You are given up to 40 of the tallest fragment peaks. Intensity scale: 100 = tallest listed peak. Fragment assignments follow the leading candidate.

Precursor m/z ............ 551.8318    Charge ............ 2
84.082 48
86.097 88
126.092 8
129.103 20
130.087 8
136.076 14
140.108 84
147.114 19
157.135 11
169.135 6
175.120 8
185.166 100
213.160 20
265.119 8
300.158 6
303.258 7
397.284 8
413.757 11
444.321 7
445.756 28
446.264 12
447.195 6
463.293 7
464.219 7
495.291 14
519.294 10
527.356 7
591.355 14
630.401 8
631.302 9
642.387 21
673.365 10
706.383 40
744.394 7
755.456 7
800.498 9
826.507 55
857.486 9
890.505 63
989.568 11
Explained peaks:
- 147.11: y1 +K
- 444.32: y3 +K[+56.0262]I
- 591.36: y4 +M[+15.9949]
- 706.38: y5 +D
- 890.51: y6 +K[+56.0262]
- 445.76: y6 2+
- 989.57: y7 +V
- 495.29: y7 2+
- 213.16: b2 +LV
- 397.28: b3 +K[+56.0262]
- 129.10: y1-H2O
- 130.09: y1-NH3
- 527.36: y4-CH4SO
- 642.39: y5-CH4SO
- 826.51: y6-CH4SO
- 413.76: y6-CH4SO 2+
- 463.29: y7-CH4SO 2+
- 185.17: a2
- 300.16: int K[+56.0262]D
- 447.20: int K[+56.0262]DM[+15.9949]
- 84.08: Imm-K-NH3
- 86.10: Imm-L/I
Plausible peptides: {"LVK[+56.0262]DM[+15.9949]K[+56.0262]IK": 0.90}
Modified residues: propionylation on K3, oxidation on M5 and propionylation on K6
Calculated monoisotopic mass: 1101.6468 Da
Mass error: +2.1 ppm
Intensity explained: 72%
Source protein: Small ribosomal subunit protein uS5 (RPS2, P15880)
Organism: Homo sapiens
Observed mass: 1101.649 Da

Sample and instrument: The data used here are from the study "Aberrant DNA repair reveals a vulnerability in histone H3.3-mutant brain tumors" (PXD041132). The biological source of the sample is Homo sapiens. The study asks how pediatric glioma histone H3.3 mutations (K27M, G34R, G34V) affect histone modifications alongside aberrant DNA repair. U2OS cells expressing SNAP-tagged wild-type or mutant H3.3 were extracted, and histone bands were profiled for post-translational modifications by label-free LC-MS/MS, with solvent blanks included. Sample conditions: strain: U2OS; material: cells (histone gel bands from total extract). Protein digestion was performed with trypsin. These are HCD spectra acquired on Q Exactive HF.